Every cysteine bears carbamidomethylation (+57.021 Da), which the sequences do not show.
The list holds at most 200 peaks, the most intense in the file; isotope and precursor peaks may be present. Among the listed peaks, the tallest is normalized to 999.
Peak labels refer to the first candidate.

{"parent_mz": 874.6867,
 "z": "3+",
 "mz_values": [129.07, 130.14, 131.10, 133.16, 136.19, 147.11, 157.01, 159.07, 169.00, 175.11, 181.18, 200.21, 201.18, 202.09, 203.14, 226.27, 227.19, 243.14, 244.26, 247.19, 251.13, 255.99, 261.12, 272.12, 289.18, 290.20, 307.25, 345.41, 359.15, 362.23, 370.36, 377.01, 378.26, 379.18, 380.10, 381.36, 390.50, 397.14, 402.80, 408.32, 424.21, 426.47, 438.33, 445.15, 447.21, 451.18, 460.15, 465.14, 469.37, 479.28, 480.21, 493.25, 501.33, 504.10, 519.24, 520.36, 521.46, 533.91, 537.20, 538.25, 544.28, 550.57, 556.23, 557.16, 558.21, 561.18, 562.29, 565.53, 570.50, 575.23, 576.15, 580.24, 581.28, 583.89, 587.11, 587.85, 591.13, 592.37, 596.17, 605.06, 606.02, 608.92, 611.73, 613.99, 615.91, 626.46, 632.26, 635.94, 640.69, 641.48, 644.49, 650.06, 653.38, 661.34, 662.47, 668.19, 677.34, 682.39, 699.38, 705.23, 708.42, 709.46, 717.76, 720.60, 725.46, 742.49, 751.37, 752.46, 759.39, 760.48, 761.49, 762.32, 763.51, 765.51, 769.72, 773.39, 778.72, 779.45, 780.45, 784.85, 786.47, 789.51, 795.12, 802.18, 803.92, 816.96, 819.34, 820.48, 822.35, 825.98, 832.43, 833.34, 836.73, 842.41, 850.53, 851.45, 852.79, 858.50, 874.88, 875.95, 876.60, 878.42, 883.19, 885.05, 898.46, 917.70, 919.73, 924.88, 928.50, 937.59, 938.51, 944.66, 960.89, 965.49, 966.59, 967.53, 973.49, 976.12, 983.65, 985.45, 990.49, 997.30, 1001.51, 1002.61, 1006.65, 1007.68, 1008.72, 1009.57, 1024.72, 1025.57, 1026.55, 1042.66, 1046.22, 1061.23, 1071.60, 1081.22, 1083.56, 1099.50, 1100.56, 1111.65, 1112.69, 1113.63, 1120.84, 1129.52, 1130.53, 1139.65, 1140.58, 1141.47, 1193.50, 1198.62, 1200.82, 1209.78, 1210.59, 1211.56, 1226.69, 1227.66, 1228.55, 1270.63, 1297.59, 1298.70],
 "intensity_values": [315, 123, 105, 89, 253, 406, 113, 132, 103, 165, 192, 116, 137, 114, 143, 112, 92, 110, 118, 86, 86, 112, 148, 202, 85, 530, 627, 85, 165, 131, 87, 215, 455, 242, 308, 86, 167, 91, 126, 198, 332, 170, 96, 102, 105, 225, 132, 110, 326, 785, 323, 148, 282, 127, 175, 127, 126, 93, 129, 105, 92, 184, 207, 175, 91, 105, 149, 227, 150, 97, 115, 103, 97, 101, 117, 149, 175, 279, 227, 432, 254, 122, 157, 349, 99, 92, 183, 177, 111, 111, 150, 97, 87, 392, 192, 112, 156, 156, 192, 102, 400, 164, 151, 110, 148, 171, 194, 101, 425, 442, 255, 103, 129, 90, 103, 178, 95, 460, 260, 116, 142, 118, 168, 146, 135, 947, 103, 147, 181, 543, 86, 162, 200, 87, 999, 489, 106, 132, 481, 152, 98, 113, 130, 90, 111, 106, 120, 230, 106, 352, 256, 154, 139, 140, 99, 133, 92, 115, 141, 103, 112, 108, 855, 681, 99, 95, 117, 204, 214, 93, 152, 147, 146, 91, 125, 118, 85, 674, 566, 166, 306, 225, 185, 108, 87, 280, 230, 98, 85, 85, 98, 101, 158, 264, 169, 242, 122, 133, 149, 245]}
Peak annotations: 147.11: y(1); 307.25: y(2); 378.26: y(3); 479.28: y(4); 592.37: y(5); 759.39: y(6); 858.50: y(7); 973.49: y(8); 243.14: b(3); 493.25: b(5); 708.42: b(7); 779.45: b(8); 850.53: b(9); 937.59: b(10); 469.37: b(10) 2+; 1139.65: b(12); 570.50: b(12) 2+; 1226.69: b(13); 613.99: b(13) 2+; 1297.59: b(14); 661.34: y(6)-H3PO4; 760.48: y(7)-H3PO4; 1099.50: y(10)-H3PO4; 832.43: b(9)-H2O; 136.19: imm Y; 480.21: y(4) isotope; 662.47: y(6)-H3PO4 isotope; 709.46: b(7) isotope; 761.49: y(7)-H3PO4 isotope; 780.45: b(8) isotope; 851.45: b(9) isotope; 938.51: b(10) isotope; 1100.56: y(10)-H3PO4 isotope; 1140.58: b(12) isotope
Peptide matches:
* KGGSYSQAASSDSAQGS[Phospho]DVS[Phospho]LTACK | 95%
Modified residues: phosphorylation on S17 and phosphorylation on S20
Chemical formula: C98H162N30O48P2S
Error: +1.1 ppm
Explained intensity: 30%
Bonds covered: 17 of 24
Neutral mass: 2621.038 Da
Residues the ladder does not order: K1-G3, S4-Y5, S6-Q7, S11-D12, Q15-S17

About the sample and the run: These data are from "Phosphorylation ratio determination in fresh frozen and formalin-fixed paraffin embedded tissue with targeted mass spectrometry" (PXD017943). Organism(s): Homo sapiens. Acquisition was done on Orbitrap Fusion Lumos. Expect fragment mass errors of up to 0.5 m/z.